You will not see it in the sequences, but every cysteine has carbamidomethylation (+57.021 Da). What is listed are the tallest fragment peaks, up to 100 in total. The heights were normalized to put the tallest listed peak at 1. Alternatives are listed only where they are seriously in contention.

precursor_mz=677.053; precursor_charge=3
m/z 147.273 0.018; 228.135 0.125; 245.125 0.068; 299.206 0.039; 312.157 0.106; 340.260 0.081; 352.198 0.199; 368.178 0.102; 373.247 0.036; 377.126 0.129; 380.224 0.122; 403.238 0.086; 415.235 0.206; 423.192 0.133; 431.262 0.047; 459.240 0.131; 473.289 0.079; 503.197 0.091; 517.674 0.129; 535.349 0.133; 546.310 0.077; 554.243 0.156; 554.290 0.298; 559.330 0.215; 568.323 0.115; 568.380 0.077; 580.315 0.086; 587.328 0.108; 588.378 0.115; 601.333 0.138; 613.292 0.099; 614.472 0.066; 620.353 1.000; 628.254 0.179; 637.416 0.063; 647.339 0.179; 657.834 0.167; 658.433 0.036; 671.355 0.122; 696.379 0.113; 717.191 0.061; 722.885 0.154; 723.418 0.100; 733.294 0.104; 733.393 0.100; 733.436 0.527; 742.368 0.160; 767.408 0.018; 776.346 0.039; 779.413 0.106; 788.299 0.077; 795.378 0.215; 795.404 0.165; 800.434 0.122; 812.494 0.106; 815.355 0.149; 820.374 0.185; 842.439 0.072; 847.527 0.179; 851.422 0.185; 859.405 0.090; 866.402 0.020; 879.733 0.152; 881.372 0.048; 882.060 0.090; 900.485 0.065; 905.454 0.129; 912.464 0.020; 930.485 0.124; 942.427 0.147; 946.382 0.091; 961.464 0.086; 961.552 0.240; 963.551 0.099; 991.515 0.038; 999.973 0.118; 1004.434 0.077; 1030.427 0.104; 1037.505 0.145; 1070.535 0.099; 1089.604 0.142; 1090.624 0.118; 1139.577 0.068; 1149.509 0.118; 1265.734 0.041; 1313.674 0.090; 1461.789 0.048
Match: LIILDLMQQDLLFIGQR
Conf.: very strong
Elemental formula: C93H157N23O25S; Explained intensity: 23%; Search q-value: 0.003; Neutral mass: 2028.137 Da; Order taken from the database: L4-D5, L6-M7, D10-L11, I14-R17
Fragment annotation:
340.260: b3
473.289: y4
568.380: b5
620.353: y5
722.885: y12-NH3++
733.436: y6
812.494: b7
961.552: y8
1089.604: y9
1461.789: y12

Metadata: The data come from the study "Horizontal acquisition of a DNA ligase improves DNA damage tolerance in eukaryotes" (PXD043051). The sample was obtained from Adineta vaga. Sample conditions: material: whole animal soluble protein extract. Protease for the digest: trypsin. Spectra were acquired on timsTOF Pro.